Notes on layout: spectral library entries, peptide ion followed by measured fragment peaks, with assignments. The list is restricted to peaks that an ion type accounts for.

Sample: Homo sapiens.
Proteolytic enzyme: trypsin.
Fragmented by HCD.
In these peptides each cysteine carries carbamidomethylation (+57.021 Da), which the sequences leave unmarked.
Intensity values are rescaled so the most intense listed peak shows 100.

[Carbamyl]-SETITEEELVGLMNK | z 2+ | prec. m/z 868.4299
104.053   16% "M immonium" | 129.102   41% "y1-18" | 130.086   12% "y1-17"
147.113   30% "y1" | 215.139   14% "int TI" | 242.077   21% "b2-18"
261.155   30% "y2" | 343.125   100% "b3-18" | 361.136   44% "b3"
392.195   28% "y3" | 456.208   39% "b4-18" | 474.220   16% "b4"
505.281   12% "y4" | 557.255   12% "b5-18" | 562.302   57% "y5"
661.373   21% "y6" | 686.299   12% "b6-18" | 774.449   13% "y7"
903.495   11% "y8" | 1032.536   16% "y9" | 1161.586   18% "y10"
1262.629   46% "y11"
Match probability: 90%